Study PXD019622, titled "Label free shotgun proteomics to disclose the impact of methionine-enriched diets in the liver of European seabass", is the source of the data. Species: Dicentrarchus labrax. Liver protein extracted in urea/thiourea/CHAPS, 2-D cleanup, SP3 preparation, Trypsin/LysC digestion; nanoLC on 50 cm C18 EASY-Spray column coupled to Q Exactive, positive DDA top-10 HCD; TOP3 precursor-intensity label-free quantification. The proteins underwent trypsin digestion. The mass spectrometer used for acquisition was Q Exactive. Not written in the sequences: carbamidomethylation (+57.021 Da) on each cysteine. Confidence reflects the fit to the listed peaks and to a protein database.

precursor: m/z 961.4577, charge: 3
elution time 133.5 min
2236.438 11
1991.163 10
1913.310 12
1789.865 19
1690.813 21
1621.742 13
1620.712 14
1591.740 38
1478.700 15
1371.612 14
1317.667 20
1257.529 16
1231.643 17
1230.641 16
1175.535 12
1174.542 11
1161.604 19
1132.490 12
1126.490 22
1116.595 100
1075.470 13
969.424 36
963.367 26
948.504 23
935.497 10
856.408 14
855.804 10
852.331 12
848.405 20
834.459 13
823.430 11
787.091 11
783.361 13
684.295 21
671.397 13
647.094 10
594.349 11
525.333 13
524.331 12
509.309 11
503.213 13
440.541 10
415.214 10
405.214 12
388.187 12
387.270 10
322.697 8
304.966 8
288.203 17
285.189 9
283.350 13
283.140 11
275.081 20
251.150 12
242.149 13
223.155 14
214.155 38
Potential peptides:
1. QLYDCNWIVVNCSNPANYFHVLR - 0.99
PTMs: only the fixed ones; Monoisotopic mass: 2881.3428 Da; Explained intensity: 53%; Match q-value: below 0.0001; Measured neutral mass: 2881.351 Da; Stretches of unproven order: Q1-L2, D4-I8, N11-C12, P15-A16, L22-R23
Identified fragments:
- 288.20: y2
- 387.27: y3
- 524.33: y4
- 671.40: y5
- 834.46: y6
- 948.50: y7
- 1116.60: y9
- 1230.64: y10
- 1317.67: y11
- 1591.74: y13
- 1690.81: y14
- 1789.87: y15
- 242.15: b2
- 405.21: b3
- 388.19: b3-NH3
- 503.21: b4-NH3
- 963.37: b7-NH3
- 1075.47: b8-H2O
- 1174.54: b9-H2O
- 214.16: a2
- 275.08: internal CN
- 283.14: internal NPA
- 1175.54: b9-H2O iso1
- 1231.64: y10 iso1
Likely interfering peptide: HIMGMNVADYMSYLMEEDEDAYKK [z=3] - b2 251.15, y4 509.31, b6 684.30, b7 783.36, b9 969.42, y9 1126.49, b10 1132.49, y10 1257.53, y13 1620.71